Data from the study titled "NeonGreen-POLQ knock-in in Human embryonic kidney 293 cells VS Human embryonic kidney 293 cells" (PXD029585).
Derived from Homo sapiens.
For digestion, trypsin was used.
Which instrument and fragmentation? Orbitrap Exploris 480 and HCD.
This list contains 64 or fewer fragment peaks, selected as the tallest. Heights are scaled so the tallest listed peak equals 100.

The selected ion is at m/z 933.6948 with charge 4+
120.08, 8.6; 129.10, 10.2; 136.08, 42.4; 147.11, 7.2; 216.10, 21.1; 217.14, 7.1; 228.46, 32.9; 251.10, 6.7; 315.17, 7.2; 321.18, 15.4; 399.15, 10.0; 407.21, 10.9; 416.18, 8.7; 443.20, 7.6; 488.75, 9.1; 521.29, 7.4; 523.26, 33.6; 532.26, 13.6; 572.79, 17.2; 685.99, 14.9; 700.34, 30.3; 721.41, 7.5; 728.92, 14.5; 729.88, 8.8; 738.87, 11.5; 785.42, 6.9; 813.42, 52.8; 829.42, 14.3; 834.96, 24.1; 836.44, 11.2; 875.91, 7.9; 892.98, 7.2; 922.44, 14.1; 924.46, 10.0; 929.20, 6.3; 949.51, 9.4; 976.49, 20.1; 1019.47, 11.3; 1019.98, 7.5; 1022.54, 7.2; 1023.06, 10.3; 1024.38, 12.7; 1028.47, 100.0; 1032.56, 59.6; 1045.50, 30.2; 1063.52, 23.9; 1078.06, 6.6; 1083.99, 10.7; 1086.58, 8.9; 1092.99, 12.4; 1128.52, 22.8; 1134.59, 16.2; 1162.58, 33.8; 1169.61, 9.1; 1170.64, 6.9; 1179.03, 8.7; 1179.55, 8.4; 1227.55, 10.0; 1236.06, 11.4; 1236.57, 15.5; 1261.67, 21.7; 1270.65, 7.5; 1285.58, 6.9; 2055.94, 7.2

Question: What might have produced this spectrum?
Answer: RNGDGSLLYSVVNTAEPDADEEETHPVDLSSLSSK 99%

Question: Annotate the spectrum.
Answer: y1 +K at 147.11, y3 +SS at 321.18, y5 +SL at 521.29, y7 +LS at 721.41, y8 +D at 836.44, y10 +PV at 1032.56, y11 +H at 1169.61, y12 +T at 1270.65, y17^2 at 922.44, y19 +PD at 2055.94, y19^2 at 1028.47, y19^3 at 685.99, y20^2 +E at 1092.99, y21^2 +A at 1128.52, y22^2 +T at 1179.03, y23^2 +N at 1236.06, y24^2 +V at 1285.58, b4 at 443.20, b7 +GSL at 700.34, b8 +L at 813.42, b8^2 at 407.21, b9 +Y at 976.49, b9^2 at 488.75, b10 +S at 1063.52, b10^2 at 532.26, b11 +V at 1162.58, b12 +V at 1261.67, b14^2 +NT at 738.87, y1-H2O at 129.10, y19-H2O^2 at 1019.47, y20-H2O^2 at 1083.99, y23-NH3^2 at 1227.55, b10-H2O at 1045.50, b10-H2O^2 at 523.26, b11-H2O^2 at 572.79, b14-H2O^2 at 729.88, a11 at 1134.59, p-H2O^4 at 929.20, internal-NT at 216.10, internal-YS at 251.10, internal-VNT at 315.17, internal-PDAD at 399.15, internal-NTAE at 416.18, Imm-Y at 136.08

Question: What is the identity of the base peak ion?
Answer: m/z 1028.47, ion y19^2, the last 19 residues (PDADEEETHPVDLSSLSSK), charge 2+.

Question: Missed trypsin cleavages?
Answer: 1 left uncut: after R1.